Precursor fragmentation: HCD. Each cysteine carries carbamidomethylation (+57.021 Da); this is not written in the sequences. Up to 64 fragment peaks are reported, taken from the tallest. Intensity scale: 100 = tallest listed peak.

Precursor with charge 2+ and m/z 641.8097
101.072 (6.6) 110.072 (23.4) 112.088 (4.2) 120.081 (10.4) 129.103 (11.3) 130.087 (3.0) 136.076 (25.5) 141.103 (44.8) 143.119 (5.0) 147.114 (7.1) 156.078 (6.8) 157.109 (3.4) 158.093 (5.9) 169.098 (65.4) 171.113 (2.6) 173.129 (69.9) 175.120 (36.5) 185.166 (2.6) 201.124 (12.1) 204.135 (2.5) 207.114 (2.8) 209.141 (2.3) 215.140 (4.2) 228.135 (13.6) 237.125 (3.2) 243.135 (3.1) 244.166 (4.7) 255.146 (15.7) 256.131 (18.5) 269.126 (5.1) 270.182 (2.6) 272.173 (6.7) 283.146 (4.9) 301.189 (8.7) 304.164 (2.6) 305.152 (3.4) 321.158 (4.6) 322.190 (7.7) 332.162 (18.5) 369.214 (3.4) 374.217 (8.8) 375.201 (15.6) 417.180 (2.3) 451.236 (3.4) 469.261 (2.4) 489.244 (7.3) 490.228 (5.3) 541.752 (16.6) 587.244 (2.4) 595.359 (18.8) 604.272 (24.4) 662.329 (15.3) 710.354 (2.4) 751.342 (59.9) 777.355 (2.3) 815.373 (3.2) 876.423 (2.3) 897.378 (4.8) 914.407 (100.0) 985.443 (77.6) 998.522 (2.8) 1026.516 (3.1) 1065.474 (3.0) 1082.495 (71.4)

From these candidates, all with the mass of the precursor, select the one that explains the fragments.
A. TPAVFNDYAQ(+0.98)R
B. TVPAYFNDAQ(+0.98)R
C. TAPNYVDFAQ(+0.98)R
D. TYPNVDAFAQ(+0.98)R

Candidate B. b and y ions matched in the spectrum: 5 for A, 12 for B, 3 for C and 3 for D.

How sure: probable
Labelled peaks: 112.088 imm. R-NH3 | 120.081 imm. F | 136.076 imm. Y | 141.103 internal-PA-CO | 157.109 y1-H2O | 158.093 y1-NH3 | 169.098 internal-PA | 173.129 a2 | 175.120 y1 | 201.124 b2 | 270.182 a3 | 304.164 y2 | 332.162 internal-PAY | 369.214 b4 | 375.201 y3 | 490.228 y4 | 541.752 y9²⁺ | 587.244 y5-NH3 | 604.272 y5 | 751.342 y6 | 897.378 y7-NH3 | 914.407 y7 | 985.443 y8 | 1065.474 y9-NH3 | 1082.495 y9